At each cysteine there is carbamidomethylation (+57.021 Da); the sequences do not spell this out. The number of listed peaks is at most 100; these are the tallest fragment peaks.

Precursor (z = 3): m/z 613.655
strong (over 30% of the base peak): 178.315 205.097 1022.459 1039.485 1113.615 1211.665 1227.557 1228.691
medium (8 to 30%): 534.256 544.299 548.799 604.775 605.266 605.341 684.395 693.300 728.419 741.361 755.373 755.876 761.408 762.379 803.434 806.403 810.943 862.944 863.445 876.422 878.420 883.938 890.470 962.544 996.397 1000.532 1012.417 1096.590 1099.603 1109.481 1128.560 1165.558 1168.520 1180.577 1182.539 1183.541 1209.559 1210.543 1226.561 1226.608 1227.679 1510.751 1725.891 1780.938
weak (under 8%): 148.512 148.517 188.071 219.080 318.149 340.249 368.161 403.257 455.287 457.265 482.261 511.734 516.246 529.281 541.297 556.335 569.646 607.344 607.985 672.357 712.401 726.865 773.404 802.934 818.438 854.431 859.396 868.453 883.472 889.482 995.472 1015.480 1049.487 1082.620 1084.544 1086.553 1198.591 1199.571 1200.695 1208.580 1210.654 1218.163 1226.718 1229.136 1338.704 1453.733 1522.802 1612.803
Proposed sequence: SMVPPDPHHLLPDGTLL
Match confidence: confident, 99%
PTMs: none
Formula: C83H131N21O24S
Monoisotopic mass: 1837.9397 Da
Matched intensity: 21%
Bonds covered: 13 of 16
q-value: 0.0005
Taxon: Homo sapiens
Observed mass: 1837.943 Da
Order not shown by the fragments: D6-P7, L11-P12
Identified fragments: 219.080: b2 | 318.149: b3 | 403.257: y4 | 529.281: c5 | 607.985: precursor-NH3 3+ | 712.401: z7 | 728.419: y7 | 741.361: c7 | 755.876: c14 2+ | 761.408: y14 2+ | 802.934: z15 2+ | 803.434: z15 2+ isotope | 806.403: c15 2+ | 810.943: y15 2+ | 854.431: b16 2+ | 862.944: c16 2+ | 863.445: c16 2+ isotope | 868.453: z16 2+ | 878.420: c8 | 962.544: z9 | 1015.480: c9 | 1099.603: z10 | 1128.560: c10 | 1338.704: c12 | 1453.733: c13 | 1510.751: c14

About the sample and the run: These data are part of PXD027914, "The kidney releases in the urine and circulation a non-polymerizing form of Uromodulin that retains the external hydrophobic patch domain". Species sampled: Homo sapiens. Sample conditions: method: Orbitrap Fusion Lumos, chymotrypsin digest, EThcD. The protease used was chymotrypsin. Fragmentation = EThcD.